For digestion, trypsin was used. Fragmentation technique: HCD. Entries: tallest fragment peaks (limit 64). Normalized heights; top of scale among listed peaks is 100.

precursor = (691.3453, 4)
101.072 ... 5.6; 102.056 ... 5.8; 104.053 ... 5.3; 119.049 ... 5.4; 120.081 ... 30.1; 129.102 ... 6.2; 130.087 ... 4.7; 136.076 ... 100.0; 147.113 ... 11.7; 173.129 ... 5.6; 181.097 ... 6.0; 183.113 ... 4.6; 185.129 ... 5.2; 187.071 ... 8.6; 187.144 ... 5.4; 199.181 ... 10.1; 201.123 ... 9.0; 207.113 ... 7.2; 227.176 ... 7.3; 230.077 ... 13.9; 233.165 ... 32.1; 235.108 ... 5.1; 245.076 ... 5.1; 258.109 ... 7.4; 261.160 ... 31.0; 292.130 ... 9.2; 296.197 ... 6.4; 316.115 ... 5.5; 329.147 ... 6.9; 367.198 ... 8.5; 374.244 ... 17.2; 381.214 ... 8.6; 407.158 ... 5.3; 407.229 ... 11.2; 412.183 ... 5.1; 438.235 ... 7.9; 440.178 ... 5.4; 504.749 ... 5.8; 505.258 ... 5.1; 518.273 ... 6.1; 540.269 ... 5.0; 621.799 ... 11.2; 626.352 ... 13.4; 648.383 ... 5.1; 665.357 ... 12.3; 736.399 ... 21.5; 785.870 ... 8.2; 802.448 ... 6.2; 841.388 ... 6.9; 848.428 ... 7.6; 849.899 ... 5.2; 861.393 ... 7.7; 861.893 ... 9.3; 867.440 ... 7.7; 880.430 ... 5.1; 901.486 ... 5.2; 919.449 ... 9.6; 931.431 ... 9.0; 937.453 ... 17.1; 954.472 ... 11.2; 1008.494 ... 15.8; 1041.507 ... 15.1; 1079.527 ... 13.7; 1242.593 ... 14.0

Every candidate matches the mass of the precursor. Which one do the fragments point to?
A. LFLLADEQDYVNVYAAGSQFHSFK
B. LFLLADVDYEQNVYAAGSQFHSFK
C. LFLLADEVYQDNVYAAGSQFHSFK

Chosen: C (LFLLADEVYQDNVYAAGSQFHSFK). Looking at matched b and y ions, we get 14 for A, 13 for B and 16 for C.

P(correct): 0.99
Peak assignments:
101.072	Imm-Q
102.056	Imm-E
120.081	Imm-F
129.102	y1-H2O+
130.087	y1-NH3+
136.076	Imm-Y
147.113	y1+
185.129	int. LA
187.071	int. AD
199.181	int. LL-CO
207.113	int. YA-CO
227.176	int. LL
230.077	int. DN
233.165	a2+
235.108	int. YA
245.076	int. DE
261.160	b2+
292.130	int. YQ
316.115	int. ADE
329.147	int. DNV
374.244	b3+
381.214	y3+
407.158	int. YQD
504.749	y9++
518.273	y4+
540.269	y10++
621.799	y11++
785.870	y14++
841.388	y15-NH3++
849.899	y15++
880.430	y7+
919.449	y8-H2O+
931.431	y16++
937.453	y8+
1008.494	y9+
1079.527	y10+
1242.593	y11+